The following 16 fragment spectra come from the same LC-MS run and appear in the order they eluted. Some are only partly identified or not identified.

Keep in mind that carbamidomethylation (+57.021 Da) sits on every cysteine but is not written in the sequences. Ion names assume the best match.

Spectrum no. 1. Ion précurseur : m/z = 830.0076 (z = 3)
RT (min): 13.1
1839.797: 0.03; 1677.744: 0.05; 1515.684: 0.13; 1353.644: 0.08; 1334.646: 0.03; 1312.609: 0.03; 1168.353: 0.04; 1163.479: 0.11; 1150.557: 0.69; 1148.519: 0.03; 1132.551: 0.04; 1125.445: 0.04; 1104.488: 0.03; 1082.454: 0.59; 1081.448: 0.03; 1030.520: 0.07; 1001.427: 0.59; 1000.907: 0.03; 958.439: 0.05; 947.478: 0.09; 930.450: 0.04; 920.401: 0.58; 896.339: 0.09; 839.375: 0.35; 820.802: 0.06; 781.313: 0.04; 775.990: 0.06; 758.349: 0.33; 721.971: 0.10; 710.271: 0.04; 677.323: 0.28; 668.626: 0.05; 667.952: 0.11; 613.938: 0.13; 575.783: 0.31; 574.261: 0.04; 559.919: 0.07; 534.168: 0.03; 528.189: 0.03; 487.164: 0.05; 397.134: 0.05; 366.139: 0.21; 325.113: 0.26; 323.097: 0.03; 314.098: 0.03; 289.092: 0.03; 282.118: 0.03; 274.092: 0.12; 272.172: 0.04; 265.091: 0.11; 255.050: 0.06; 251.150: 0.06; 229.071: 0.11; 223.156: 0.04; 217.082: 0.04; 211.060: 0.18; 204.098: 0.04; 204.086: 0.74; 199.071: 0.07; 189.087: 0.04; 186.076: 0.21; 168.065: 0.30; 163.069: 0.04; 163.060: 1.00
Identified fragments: ox HexNAc-2H2O (168.065) | ox HexNAc-H2O (186.076) | ox HexNAc (204.086) | a2 (223.156) | b2 (251.150) | y2 (272.172) | ox HexHexNAc (366.139) | ox Hex2HexNAc (528.189) | Y4+++ (559.919) | Y1++ (575.783) | Y5+++ (613.938) | Y2++ (677.323) | Y3++ (758.349) | Y4++ (839.375) | Y5++ (920.401) | Y0 (947.478) | Y1 (1150.557) | Y2 (1353.644) | Y3 (1515.684) | Y4 (1677.744) | Y5 (1839.797)
Peptide: HLNSSHPR, glycosylated (about 1541 Da of glycan, composition uncertain)
Estimated confidence: 0.90

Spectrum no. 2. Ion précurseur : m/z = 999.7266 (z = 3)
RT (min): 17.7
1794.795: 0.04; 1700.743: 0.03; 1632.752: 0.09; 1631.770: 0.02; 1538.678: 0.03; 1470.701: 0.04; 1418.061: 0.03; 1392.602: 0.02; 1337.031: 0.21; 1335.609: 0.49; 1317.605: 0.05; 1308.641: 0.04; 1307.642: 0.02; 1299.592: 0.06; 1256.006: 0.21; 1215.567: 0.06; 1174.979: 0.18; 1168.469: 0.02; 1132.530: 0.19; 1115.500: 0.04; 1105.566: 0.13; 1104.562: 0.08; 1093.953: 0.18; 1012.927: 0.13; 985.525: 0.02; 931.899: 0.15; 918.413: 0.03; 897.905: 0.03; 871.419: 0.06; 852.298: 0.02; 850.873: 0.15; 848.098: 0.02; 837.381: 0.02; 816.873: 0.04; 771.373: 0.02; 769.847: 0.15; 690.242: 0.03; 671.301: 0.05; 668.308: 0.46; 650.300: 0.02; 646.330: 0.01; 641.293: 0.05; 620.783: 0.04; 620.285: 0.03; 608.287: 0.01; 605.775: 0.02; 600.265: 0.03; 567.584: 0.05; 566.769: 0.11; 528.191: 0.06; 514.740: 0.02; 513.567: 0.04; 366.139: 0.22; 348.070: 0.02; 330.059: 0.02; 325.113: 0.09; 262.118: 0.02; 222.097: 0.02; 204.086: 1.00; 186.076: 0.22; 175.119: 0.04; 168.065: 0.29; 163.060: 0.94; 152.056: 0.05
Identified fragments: ox HexNAc-2H2O (168.065) | y1 (175.119) | ox HexNAc-H2O (186.076) | ox HexNAc (204.086) | b2 (262.118) | ox HexHexNAc (366.139) | Y2+++ (513.567) | ox Hex2HexNAc (528.191) | Y0++ (566.769) | Y3+++ (567.584) | y4 (600.265) | Y1++ (668.308) | y5 (671.301) | Y2++ (769.847) | Y3++ (850.873) | y7 (871.419) | Y4++ (931.899) | Y5++ (1012.927) | Y0 (1132.530) | Y1 (1335.609) | Y2 (1538.678) | Y3 (1700.743)
Peptide: N(HexNAc2Hex9)FTVACQHR
Estimated confidence: 0.90
Modified residues: an N-glycan of composition HexNAc2Hex9 on N1

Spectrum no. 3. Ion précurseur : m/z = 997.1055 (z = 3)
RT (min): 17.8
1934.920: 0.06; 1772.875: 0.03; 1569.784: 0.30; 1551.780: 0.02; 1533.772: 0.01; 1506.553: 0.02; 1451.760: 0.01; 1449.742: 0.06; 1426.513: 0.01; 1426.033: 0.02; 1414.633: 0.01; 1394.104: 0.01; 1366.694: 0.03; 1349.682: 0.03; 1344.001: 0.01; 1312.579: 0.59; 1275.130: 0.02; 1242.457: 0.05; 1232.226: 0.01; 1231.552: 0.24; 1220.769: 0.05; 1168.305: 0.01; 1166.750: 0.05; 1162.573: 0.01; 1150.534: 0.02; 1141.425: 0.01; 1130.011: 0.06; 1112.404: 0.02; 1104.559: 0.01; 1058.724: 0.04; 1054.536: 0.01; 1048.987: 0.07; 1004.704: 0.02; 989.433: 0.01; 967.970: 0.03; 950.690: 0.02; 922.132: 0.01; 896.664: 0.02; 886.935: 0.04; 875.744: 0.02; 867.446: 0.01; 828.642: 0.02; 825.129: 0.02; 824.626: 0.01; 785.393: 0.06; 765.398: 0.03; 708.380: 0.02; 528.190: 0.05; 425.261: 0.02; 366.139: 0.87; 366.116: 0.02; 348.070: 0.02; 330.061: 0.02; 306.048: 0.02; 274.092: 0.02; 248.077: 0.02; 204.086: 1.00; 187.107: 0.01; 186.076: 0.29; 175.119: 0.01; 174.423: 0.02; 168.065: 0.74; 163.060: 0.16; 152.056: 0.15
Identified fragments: ox HexNAc-2H2O (168.065) | y1 (175.119) | ox HexNAc-H2O (186.076) | ox HexNAc (204.086) | ox HexHexNAc (366.139) | y3 (425.261) | ox Hex2HexNAc (528.190) | y6 (708.380) | y7 (765.398) | Y1++ (785.393) | Y2++ (886.935) | Y3++ (967.970) | Y4++ (1048.987) | y10 (1054.536) | Y5++ (1130.011) | Y0 (1366.694) | Y1 (1569.784) | Y2 (1772.875) | Y3 (1934.920)
Peptide: VVN(HexNAc4Hex5)STTGPGEHLR
Estimated confidence: 0.90
Modified residues: an N-glycan of composition HexNAc4Hex5 on N3

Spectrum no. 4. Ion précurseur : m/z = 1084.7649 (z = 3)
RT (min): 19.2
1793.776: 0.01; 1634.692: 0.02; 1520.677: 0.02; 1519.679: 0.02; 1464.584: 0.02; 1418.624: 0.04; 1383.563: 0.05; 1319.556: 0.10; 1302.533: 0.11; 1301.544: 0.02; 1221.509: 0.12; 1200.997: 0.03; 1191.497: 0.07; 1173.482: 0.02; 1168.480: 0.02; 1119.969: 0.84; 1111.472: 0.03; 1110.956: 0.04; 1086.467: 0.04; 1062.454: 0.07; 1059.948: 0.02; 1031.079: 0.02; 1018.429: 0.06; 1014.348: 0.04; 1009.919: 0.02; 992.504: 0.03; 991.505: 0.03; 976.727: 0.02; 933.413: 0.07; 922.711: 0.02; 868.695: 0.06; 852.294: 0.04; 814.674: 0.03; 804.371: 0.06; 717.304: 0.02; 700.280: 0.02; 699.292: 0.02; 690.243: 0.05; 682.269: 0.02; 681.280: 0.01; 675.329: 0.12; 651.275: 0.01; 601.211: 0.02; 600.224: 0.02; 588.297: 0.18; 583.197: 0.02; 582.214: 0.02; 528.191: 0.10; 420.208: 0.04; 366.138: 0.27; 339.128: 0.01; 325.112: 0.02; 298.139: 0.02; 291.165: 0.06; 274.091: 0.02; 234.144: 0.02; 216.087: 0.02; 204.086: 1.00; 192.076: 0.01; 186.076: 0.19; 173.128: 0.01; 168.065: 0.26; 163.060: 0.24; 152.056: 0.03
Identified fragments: ox HexNAc-2H2O (168.065) | ox HexNAc-H2O (186.076) | ox HexNAc (204.086) | y2 (234.144) | y3 (291.165) | int PAE (298.139) | ox HexHexNAc (366.138) | y4 (420.208) | ox Hex2HexNAc (528.191) | y6 (588.297) | b6-H2O (600.224) | b6-NH3 (601.211) | y12-H2O++ (651.275) | y7 (675.329) | b7-H2O (699.292) | b7-NH3 (700.280) | b7 (717.304) | y8 (804.371) | Y2+++ (814.674) | Y3+++ (868.695) | Y4+++ (922.711) | y9 (933.413) | Y5+++ (976.727) | Y0++ (1018.429) | y10 (1062.454) | Y1++ (1119.969) | y11-H2O (1173.482) | y11 (1191.497) | Y2++ (1221.509) | y12-H2O (1301.544) | y12-NH3 (1302.533) | y12 (1319.556) | Y4++ (1383.563) | y13 (1418.624) | Y5++ (1464.584) | y14 (1519.679) | y14 13C (1520.677) | y15 (1634.692)
Peptide: ENGTDTVQEEEESPAEGSK carrying about 1216 Da of N-glycan of unsettled composition
Estimated confidence: 0.90

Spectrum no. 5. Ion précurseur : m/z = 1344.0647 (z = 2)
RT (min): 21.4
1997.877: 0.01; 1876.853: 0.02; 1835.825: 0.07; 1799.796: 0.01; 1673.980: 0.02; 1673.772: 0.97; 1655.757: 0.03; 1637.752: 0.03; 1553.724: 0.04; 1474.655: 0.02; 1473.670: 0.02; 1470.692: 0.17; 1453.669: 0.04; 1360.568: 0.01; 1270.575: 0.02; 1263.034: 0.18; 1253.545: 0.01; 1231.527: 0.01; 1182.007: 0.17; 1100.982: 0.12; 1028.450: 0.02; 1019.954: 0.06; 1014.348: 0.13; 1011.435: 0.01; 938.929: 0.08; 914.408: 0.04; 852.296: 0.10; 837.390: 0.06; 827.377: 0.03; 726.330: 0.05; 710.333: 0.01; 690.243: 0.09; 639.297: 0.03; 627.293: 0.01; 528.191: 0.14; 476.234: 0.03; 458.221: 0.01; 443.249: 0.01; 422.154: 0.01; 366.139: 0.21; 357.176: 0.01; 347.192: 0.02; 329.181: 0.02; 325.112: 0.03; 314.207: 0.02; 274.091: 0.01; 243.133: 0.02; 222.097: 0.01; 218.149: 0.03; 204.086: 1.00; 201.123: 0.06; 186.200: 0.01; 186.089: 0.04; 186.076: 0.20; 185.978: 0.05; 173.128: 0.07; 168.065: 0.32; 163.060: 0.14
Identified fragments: ox HexNAc-2H2O (168.065) | a2 (173.128) | ox HexNAc-H2O (186.076) | b2 (201.123) | ox HexNAc (204.086) | y2 (218.149) | int LE (243.133) | b3 (314.207) | y3-H2O (329.181) | y3 (347.192) | int LEN (357.176) | ox HexHexNAc (366.139) | int YEE (422.154) | b4 (443.249) | y4-H2O (458.221) | y4 (476.234) | ox Hex2HexNAc (528.191) | b6-NH3 (627.293) | y5 (639.297) | y6 (726.330) | y7 (827.377) | Y1++ (837.390) | y8 (914.408) | Y2++ (938.929) | Y3++ (1019.954) | y9 (1028.450) | Y4++ (1100.982) | Y5++ (1182.007) | b11 (1253.545) | y11 (1270.575) | Y0 (1470.692) | Y1 (1673.772) | Y2 (1876.853)
Peptide: TVLEN(HexNAc2Hex5)STSYEEAK
Estimated confidence: 0.90
Modified residues: an N-glycan of composition HexNAc2Hex5 on N5

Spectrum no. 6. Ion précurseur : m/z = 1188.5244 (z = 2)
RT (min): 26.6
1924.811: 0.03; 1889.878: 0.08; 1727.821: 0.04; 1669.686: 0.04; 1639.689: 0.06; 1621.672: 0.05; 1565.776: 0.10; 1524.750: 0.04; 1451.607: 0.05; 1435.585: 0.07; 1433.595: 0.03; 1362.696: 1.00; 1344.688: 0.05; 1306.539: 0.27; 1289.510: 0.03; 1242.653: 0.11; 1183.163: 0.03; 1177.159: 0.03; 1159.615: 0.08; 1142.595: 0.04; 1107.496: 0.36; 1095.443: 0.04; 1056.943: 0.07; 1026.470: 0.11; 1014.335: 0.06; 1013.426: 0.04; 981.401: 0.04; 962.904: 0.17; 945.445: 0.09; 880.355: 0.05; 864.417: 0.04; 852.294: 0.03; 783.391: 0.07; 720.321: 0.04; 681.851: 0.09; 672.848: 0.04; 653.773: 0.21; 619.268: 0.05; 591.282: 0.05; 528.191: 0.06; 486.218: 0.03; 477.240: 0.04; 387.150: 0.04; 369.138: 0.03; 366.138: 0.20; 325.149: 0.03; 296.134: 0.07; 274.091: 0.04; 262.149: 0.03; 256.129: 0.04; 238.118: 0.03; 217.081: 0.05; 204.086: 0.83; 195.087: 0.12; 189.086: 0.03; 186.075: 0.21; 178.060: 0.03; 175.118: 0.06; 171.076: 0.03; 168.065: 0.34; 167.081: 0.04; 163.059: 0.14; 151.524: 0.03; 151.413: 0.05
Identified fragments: ox HexNAc-2H2O (168.065) | y1 (175.118) | ox HexNAc-H2O (186.075) | b2 (195.087) | ox HexNAc (204.086) | b3 (296.134) | ox HexHexNAc (366.138) | ox Hex2HexNAc (528.191) | Y1++ (681.851) | Y2++ (783.391) | Y3++ (864.417) | Y4++ (945.445) | Y5++ (1026.470) | Y0 (1159.615) | Y1 (1362.696) | Y2 (1565.776) | Y3 (1727.821) | Y4 (1889.878)
Peptide: GHTLTLNFTR with an N-glycan of about 1216 Da, composition not settled
Estimated confidence: 0.90

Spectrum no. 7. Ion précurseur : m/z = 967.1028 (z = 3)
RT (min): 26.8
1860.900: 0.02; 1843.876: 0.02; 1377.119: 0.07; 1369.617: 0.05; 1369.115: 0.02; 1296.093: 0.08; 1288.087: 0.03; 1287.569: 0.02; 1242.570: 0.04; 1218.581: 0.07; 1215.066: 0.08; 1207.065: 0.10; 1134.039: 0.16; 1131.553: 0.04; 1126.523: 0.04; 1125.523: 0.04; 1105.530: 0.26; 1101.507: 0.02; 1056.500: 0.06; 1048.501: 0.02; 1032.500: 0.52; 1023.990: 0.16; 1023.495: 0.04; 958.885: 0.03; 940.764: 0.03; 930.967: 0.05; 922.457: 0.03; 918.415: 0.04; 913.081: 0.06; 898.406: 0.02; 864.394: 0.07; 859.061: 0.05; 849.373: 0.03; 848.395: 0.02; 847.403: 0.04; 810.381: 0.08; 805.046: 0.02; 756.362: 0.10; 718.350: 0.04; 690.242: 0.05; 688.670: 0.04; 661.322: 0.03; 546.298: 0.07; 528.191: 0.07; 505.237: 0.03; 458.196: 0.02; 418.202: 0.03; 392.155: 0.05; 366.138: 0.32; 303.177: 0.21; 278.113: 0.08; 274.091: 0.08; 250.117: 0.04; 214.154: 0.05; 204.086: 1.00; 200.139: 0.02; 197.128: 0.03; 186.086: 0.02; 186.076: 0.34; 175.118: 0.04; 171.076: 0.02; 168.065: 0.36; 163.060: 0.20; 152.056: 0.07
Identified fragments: ox HexNAc-2H2O (168.065) | y1 (175.118) | ox HexNAc-H2O (186.076) | ox HexNAc (204.086) | a2 (214.154) | y2 (303.177) | ox HexHexNAc (366.138) | y3 (418.202) | ox Hex2HexNAc (528.191) | y4 (546.298) | y5 (661.322) | Y1+++ (688.670) | Y2+++ (756.362) | Y2+Fuc+++ (805.046) | y14++ (810.381) | y6 (847.403) | Y4+++ (864.394) | Y5+++ (918.415) | Y0++ (930.967) | Y1++ (1032.500) | Y1+Fuc++ (1105.530) | y9 (1131.553) | Y2++ (1134.039) | Y2+Fuc++ (1207.065) | Y3++ (1215.066) | y10 (1218.581) | Y4++ (1296.093) | Y5++ (1377.119) | Y0 (1860.900)
Peptide: QINSSISGNLWDKDQR with an N-glycan of about 1038 Da, composition not settled
Estimated confidence: 0.90

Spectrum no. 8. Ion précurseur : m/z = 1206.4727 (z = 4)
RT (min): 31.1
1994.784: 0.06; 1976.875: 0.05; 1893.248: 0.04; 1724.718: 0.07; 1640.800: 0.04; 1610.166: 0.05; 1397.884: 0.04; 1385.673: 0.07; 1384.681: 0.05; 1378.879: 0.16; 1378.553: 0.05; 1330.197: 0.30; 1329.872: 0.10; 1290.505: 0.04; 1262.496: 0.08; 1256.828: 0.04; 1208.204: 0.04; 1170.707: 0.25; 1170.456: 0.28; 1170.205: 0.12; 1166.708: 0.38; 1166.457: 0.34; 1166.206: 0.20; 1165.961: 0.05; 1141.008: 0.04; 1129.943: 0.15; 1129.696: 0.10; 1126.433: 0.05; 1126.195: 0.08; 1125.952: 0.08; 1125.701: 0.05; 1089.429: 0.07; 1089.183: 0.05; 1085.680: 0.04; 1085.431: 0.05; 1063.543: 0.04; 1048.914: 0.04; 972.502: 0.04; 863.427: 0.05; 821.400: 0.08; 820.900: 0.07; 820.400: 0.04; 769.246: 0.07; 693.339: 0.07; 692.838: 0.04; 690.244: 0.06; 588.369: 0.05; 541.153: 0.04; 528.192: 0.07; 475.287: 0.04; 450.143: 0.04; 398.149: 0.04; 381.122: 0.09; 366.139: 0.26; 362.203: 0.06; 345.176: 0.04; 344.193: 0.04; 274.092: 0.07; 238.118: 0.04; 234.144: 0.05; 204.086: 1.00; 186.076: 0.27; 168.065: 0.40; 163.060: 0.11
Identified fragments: -
Peptide: unidentified

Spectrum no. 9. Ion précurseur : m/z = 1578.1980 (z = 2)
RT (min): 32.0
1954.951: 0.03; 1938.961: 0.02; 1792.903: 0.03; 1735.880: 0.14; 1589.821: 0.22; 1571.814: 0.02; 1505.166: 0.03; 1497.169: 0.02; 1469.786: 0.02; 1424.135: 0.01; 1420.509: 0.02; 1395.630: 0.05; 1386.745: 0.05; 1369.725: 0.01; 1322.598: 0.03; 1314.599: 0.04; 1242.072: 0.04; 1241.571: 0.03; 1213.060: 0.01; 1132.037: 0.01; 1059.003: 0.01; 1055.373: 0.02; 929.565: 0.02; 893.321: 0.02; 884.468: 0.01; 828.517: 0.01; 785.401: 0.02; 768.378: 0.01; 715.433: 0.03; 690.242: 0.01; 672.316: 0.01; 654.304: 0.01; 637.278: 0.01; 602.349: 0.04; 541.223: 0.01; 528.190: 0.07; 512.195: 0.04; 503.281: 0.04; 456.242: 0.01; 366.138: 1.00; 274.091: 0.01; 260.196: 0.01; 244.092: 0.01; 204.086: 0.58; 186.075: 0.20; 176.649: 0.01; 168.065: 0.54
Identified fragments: ox HexNAc-2H2O (168.065) | ox HexNAc-H2O (186.075) | ox HexNAc (204.086) | int NE (244.092) | y2 (260.196) | ox HexHexNAc (366.138) | int LVNE (456.242) | y4 (503.281) | ox HexHexNAcFuc (512.195) | ox Hex2HexNAc (528.190) | b5-H2O (541.223) | y5 (602.349) | b6-H2O (654.304) | b6 (672.316) | y6 (715.433) | b7-NH3 (768.378) | b7 (785.401) | y7 (828.517) | b8 (884.468) | y8 (929.565) | Y4++ (1059.003) | Y0 (1386.745) | Y1 (1589.821) | Y1+Fuc (1735.880) | Y2 (1792.903) | Y2+Fuc (1938.961) | Y3 (1954.951)
Peptide: EVN(HexNAc4Hex5Fuc1)DTLLVNELK
Estimated confidence: 0.90
Modified residues: an N-glycan of composition HexNAc4Hex5Fuc1 on N3

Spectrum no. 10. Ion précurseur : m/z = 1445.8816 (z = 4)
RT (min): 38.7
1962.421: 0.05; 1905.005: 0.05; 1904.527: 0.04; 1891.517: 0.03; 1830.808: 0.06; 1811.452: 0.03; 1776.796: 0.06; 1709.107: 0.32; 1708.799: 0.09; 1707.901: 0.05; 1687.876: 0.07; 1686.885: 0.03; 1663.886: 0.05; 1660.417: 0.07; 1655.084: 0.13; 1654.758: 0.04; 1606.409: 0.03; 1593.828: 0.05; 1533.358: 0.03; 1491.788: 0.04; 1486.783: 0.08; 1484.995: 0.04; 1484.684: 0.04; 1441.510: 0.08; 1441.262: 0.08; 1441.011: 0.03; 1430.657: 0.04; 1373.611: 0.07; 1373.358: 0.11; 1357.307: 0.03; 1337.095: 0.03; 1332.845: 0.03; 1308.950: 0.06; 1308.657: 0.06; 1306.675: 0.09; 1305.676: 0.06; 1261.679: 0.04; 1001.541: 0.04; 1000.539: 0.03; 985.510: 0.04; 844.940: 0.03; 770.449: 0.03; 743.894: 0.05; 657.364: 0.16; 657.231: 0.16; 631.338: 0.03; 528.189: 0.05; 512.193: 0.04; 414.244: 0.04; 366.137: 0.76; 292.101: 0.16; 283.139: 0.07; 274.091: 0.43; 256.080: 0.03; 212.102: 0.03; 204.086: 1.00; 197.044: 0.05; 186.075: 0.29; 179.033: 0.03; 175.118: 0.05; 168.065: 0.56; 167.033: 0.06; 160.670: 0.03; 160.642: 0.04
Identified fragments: -
Peptide: unidentified

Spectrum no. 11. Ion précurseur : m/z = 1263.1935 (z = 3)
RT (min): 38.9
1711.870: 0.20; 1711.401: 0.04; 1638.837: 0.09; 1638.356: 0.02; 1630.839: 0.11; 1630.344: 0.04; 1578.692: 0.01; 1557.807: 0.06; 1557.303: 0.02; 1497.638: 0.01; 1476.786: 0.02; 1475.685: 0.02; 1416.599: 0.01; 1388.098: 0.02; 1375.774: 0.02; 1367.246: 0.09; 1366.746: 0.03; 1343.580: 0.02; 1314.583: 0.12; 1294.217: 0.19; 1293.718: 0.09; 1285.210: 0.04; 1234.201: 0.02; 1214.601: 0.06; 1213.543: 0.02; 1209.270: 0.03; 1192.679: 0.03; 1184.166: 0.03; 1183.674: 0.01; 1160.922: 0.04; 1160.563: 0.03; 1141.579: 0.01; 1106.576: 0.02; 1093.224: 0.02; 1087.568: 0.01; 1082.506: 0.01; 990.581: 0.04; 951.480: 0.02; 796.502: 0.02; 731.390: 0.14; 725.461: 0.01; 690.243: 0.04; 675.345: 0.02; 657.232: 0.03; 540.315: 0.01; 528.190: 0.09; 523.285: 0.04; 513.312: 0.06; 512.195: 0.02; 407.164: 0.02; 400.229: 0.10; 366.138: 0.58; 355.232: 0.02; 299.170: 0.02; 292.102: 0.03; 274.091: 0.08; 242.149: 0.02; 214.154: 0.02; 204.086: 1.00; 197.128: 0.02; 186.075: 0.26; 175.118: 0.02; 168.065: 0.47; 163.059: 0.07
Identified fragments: -
Peptide: unassigned

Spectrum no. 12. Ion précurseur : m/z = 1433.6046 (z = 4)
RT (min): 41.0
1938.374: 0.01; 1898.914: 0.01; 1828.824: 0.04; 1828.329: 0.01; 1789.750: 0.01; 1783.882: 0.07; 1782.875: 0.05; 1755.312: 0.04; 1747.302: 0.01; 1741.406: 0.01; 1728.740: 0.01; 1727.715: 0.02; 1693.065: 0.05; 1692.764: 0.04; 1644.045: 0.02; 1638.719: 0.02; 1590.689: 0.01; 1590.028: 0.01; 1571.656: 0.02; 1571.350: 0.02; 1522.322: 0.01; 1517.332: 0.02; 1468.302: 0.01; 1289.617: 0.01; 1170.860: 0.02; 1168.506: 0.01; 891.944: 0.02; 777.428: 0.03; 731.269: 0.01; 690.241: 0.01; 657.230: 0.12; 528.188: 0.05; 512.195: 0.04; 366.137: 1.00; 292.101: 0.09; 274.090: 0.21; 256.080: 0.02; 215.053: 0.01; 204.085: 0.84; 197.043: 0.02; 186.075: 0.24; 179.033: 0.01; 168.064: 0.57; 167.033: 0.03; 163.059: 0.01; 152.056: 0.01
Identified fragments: -
Peptide: no reliable match

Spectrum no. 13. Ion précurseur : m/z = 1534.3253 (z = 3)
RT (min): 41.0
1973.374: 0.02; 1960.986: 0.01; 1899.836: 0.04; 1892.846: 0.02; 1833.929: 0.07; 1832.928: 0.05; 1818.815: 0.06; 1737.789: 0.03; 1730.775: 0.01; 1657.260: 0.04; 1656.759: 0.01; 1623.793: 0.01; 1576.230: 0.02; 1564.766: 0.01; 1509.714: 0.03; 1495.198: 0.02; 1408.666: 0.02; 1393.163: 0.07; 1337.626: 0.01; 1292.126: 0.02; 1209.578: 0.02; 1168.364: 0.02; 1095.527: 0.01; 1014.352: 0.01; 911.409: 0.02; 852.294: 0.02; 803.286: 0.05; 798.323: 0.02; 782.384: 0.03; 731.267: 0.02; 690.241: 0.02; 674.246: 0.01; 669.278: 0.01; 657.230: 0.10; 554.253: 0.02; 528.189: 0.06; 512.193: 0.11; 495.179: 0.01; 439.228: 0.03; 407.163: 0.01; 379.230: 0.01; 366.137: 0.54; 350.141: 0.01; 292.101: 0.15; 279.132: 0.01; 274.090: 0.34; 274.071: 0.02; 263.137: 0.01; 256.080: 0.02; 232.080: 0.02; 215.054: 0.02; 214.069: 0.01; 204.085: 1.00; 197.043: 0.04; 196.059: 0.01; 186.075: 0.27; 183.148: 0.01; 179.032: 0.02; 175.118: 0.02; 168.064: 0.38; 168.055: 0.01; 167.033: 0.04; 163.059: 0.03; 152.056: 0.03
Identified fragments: ox HexNAc-2H2O (168.064) | y1 (175.118) | ox HexNAc-H2O (186.075) | ox HexNAc (204.085) | ox NeuAc-H2O (274.090) | ox NeuAc (292.101) | ox HexHexNAc (366.137) | y3 (439.228) | ox HexHexNAcFuc (512.193) | ox Hex2HexNAc (528.189) | y4 (554.253) | ox HexHexNAcNeuAc (657.230) | y5 (669.278) | y6 (798.323) | y7 (911.409) | y9 (1095.527) | y10 (1209.578) | y11 (1337.626) | Y1++ (1393.163) | y12 (1408.666) | y13 (1509.714) | Y4++ (1656.759) | Y4++ 13C (1657.260) | Y5++ (1737.789) | y16 (1832.928) | y16 13C (1833.929) | y17 (1960.986)
Peptide: FN(HexNAc3Hex6Fuc1NeuAc1)QTMQPLLTAQNALLEDDTYR
Estimated confidence: 0.90
Modified residues: an N-glycan of composition HexNAc3Hex6Fuc1NeuAc1 on N2

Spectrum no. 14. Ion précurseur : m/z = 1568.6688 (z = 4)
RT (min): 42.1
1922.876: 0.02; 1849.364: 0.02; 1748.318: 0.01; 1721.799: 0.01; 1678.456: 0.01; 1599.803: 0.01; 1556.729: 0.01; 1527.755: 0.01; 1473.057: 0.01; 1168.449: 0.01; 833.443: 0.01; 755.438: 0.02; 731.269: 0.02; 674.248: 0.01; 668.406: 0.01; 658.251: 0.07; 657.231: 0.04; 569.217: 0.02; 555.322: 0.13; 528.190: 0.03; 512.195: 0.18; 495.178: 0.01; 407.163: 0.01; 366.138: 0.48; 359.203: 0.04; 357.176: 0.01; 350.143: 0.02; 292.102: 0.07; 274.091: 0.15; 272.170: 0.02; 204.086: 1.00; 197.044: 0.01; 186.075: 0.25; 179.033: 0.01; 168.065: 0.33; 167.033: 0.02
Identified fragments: -
Peptide: not identified

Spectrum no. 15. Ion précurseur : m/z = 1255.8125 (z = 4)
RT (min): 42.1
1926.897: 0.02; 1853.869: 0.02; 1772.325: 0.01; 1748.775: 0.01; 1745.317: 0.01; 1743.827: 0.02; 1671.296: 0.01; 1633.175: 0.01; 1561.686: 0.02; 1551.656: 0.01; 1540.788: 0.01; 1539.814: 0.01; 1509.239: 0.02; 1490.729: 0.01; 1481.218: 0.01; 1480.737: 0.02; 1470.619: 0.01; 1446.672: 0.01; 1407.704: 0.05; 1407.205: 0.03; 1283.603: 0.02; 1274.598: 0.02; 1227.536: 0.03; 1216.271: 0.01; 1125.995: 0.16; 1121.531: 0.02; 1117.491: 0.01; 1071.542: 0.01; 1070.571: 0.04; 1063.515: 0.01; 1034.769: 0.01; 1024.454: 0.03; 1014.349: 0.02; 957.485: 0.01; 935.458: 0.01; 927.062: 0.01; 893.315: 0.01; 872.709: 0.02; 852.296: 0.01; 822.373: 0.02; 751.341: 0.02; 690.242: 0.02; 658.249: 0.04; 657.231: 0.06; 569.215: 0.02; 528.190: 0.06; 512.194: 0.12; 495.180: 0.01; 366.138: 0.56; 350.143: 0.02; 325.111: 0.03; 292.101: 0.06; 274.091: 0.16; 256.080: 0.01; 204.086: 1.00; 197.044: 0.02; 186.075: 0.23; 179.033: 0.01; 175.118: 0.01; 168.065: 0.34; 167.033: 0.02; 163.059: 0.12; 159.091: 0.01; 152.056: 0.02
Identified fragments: -
Peptide: no peptide assigned

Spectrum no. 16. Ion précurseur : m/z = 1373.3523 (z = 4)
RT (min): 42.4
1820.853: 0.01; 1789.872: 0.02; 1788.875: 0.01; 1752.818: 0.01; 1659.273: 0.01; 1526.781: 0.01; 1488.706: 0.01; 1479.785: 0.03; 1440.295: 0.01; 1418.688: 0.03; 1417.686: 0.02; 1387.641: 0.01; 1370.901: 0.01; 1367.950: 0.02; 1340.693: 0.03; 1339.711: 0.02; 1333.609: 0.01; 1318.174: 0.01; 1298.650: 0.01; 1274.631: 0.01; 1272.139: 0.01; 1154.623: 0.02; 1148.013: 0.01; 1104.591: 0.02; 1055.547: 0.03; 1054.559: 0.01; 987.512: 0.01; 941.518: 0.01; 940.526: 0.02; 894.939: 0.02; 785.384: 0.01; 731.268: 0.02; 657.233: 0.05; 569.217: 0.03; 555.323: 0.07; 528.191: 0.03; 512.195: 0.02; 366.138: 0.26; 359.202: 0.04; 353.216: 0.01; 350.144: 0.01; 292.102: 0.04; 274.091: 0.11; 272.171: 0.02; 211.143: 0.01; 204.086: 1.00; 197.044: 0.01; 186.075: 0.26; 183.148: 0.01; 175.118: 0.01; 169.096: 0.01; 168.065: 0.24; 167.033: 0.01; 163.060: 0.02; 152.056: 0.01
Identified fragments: -
Peptide: unassigned

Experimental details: The proteins had been digested by trypsin. Fragmentation method: HCD.